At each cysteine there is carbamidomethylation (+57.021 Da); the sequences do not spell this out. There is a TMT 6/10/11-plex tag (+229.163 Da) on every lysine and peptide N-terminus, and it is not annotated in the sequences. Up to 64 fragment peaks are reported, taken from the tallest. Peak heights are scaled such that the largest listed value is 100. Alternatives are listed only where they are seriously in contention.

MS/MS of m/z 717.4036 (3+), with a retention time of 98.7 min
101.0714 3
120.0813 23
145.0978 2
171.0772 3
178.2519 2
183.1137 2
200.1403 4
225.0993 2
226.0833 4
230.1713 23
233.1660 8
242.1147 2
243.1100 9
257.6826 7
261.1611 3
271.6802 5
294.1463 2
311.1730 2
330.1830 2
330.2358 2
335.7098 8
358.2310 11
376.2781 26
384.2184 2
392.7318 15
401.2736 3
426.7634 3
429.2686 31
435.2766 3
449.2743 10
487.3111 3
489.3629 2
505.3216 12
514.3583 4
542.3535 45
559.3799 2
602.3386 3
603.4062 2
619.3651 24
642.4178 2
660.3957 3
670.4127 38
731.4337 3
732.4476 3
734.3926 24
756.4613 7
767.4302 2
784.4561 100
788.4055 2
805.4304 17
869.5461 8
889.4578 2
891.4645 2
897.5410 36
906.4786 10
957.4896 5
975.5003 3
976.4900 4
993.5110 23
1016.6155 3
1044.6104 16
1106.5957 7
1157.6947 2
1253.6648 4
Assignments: Imm-Q = 101.0714, Imm-F = 120.0813, whole tag = 230.1713, int IF-CO = 233.1660, int QN = 243.1100, int IF = 261.1611, a1 = 330.2358, b1 = 358.2310, y1 = 376.2781, a2 = 401.2736, b2 = 429.2686, y2-H2O = 487.3111, y2 = 505.3216, a3 = 514.3583, b3 = 542.3535, y3-NH3 = 602.3386, y3 = 619.3651, a4 = 642.4178, b4 = 670.4127, y4 = 734.3926, a5 = 756.4613, b5-NH3 = 767.4302, b5 = 784.4561, y5-NH3 = 788.4055, y5 = 805.4304, a6 = 869.5461, y6-NH3 = 889.4578, b6 = 897.5410, y6 = 906.4786, y7-H2O = 975.5003, y7-NH3 = 976.4900, y7 = 993.5110, a7 = 1016.6155, b7 = 1044.6104, y8 = 1106.5957, b8 = 1157.6947, y9 = 1253.6648
Peptide: QAIQNIFISTADNEK
Chance of being right: 99%
Next best: nothing close
PTMs: only the fixed ones | Elemental formula: C89[13C]8H158N22[15N]2O30 | Calculated mass: 2149.1785 Da | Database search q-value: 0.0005 | Source protein: Rubrerythrin (Dhaf_0382, B8G1S6) | Residues: 39-53 | Observed mass: 2149.189 Da | Peptide ends: one end was not made by the enzyme | Order not fixed by the main ion series: none

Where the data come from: Sample organism: Desulfitobacterium hafniense DCB-2. The sample: strain: DCB-2; material: cells; extract: OFF-Gel peptide fraction; fraction: 02. Protein cleavage by trypsin. Instrument and fragmentation method: Orbitrap Fusion Lumos, HCD.